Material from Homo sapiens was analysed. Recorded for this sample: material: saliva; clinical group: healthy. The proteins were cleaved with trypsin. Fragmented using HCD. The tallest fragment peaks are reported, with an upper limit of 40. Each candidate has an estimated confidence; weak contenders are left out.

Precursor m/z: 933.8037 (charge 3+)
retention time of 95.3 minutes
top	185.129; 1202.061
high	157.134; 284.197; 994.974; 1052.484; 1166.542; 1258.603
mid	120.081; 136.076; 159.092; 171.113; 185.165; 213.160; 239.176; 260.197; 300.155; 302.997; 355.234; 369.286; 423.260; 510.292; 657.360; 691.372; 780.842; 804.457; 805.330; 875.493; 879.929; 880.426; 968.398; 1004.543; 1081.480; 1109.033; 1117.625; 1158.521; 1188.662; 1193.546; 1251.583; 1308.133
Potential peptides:
1. IAVIADLDTESRAQEENTWFSYLK, 0.99
Modified residues: none | Calculated monoisotopic mass: 2798.3763 Da | Mass error: +4.6 ppm | From protein: Soluble calcium-activated nucleotidase 1 (CANT1, Q8WVQ1) | Position in protein: 107-130 | Neutral mass: 2798.389 Da
Peak identities:
120.081: imm(F)
136.076: imm(Y)
157.134: a(2)
159.092: imm(W)
171.113: internal-AV
185.129: b(2)
185.165: internal-VI-CO
213.160: internal-VI
260.197: y(2)
284.197: b(3)
300.155: internal-IAD
355.234: internal-AVIA
423.260: y(3)
510.292: y(4)
657.360: y(5)
879.929: y(14)++
880.426: y(14)++ isotope
994.974: y(16)++
1052.484: y(17)++
1109.033: y(18)++
1166.542: y(19)++
1193.546: y(20)-NH3++
1202.061: y(20)++
1258.603: y(21)++
1308.133: y(22)++
Likely also present: DTMSDQALEALSASLGTR (2+, m/z 933.45): y(7) 691.372, y(8) 804.457, y(9) 875.493, y(10) 1004.543, y(11) 1117.625, y(12) 1188.662